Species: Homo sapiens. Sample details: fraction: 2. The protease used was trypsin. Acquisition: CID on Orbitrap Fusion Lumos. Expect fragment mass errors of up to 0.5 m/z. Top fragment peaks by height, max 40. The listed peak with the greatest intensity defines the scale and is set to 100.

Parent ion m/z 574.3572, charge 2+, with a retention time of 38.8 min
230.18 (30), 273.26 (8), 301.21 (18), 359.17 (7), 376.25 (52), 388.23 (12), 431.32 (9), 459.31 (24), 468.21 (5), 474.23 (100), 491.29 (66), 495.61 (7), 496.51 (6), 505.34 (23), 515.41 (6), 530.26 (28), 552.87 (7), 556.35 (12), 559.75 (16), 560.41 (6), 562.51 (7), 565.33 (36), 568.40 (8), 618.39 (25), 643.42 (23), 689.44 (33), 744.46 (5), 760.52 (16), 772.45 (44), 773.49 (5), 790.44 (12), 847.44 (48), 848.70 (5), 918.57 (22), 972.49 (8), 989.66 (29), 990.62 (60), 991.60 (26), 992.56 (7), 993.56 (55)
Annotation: 376.25 is y1 | 847.44 is y6 | 772.45 is b6 | 565.33 is precursor-H2O++ | 689.44 is y4 | 530.26 is b4 | 618.39 is y3 | 459.31 is b3 | 505.34 is y2 | 643.42 is b5 | 301.21 is b1 | 760.52 is y5 | 388.23 is b2 | 431.32 is a3 | 273.26 is a1 | 359.17 is y1-NH3 | 744.46 is a6 | 773.49 is b6 iso1
Peptide: [TMT6plex]-ASAALEK[TMT6plex] [98%]
Modified residues: a TMT 6/10/11-plex tag on the N-terminus and a TMT 6/10/11-plex tag on K7; Elemental formula: C45[13C]8H92N10[15N]2O15; Monoisotopic mass: 1146.7014 Da; Error: -1.4 ppm; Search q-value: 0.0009; Source protein: RAB7A-interacting MON1-CCZ1 complex subunit 1 (RIMOC1, A6NDU8); Position in protein: 40-46